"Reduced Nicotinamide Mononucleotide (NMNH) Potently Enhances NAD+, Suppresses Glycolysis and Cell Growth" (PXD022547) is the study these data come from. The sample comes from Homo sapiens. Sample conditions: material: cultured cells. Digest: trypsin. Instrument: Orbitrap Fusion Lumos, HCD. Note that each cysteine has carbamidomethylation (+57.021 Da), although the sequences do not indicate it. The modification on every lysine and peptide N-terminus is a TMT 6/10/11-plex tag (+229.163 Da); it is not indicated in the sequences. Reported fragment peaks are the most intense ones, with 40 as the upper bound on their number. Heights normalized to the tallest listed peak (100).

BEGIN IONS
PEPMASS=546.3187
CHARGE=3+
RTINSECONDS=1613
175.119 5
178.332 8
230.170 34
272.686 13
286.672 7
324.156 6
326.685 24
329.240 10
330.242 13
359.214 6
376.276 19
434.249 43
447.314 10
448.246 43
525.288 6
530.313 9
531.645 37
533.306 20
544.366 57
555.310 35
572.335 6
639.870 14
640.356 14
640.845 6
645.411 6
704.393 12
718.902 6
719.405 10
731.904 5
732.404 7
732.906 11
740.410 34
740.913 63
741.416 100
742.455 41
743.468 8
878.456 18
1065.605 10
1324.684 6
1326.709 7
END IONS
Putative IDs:
1. EGRPPEPTPAK (prob. 0.99)
Elemental formula: C67[13C]8H123N17[15N]2O21 | Monoisotopic mass: 1635.9350 Da | Precursor mass error: -0.4 ppm | Share of listed intensity explained: 47% | Protein match: Serine/arginine repetitive matrix protein 2 (SRRM2, Q9UQ35) | Organism: Homo sapiens | Observed mass: 1635.934 Da
Peak annotations: y1 (376.276) | y2 (447.314) | y3 (544.366) | y3++ (272.686) | y4 (645.411) | y5 (742.455) | y8 (1065.605) | y8++ (533.306) | y10++ (639.870) | b1 (359.214) | b3 (572.335) | b3++ (286.672) | b6++ (448.246) | b3-NH3 (555.310) | b4-NH3++ (326.685) | b6-NH3 (878.456) | internal PPE (324.156) | cleaved tag (230.170)